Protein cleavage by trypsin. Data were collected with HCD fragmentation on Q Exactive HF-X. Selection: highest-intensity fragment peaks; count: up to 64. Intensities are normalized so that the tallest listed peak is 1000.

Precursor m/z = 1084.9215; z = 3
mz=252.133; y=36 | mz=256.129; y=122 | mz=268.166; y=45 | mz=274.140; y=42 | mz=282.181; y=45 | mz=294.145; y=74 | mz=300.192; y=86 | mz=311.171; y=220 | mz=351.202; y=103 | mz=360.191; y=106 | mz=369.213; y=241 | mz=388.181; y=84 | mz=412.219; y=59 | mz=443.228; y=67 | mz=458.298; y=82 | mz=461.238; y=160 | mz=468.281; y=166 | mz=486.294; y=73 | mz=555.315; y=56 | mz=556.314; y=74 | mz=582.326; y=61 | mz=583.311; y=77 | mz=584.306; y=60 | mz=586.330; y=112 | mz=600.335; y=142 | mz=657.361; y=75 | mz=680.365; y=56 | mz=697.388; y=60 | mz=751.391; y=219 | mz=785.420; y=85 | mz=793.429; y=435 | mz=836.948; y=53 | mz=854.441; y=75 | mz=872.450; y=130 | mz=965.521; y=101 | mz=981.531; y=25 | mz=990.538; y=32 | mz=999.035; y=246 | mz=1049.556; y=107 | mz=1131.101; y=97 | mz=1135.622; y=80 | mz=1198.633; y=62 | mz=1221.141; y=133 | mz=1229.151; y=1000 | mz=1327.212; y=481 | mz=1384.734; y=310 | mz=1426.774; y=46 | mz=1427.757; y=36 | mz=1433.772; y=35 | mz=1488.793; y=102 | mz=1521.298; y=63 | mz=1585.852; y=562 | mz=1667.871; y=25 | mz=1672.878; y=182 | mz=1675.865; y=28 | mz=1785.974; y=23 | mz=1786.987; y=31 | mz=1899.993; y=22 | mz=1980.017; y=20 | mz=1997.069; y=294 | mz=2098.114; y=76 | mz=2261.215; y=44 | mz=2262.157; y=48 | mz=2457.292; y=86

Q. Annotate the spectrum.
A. y6 (751.391) | y8 +TL (965.521) | y10 +GI (1135.622) | y14 (1488.793) | y15 +P (1585.852) | y15²⁺ (793.429) | y16 +S (1672.878) | y16²⁺ (836.948) | y17 +L (1785.974) | y18 +N (1899.993) | y19 +P (1997.069) | y19²⁺ (999.035) | y20 +T (2098.114) | y20²⁺ (1049.556) | y21²⁺ +Y (1131.101) | y23 +PV (2457.292) | y23²⁺ (1229.151) | y25²⁺ +PV (1327.212) | y27²⁺ +VN (1433.772) | b3 +VLS (300.192) | b5 +SV (486.294) | b6 +N (600.335) | b7 +P (697.388) | b16 (1667.871) | y19-NH3 (1980.017) | y19-NH3²⁺ (990.538) | b3-H2O (282.181) | b4-H2O (369.213) | b5-H2O (468.281) | b6-H2O (582.326) | b6-NH3 (583.311) | b7-NH3 (680.365) | a5 (458.298) | internal SSV-H2O (256.129) | internal SSV (274.140) | internal VNP (311.171) | internal PVY (360.191) | internal SSVN (388.181) | internal PNLS (412.219) | internal PVYT (461.238) | internal PVPVY (556.314) | internal PVPVYT (657.361) | y17 M+1 (1786.987)

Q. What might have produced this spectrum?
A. VLSSVNPVPVYTPNLSPPANAGITLPMRGYK
Match confidence: firm, 99%
Other candidates: nothing close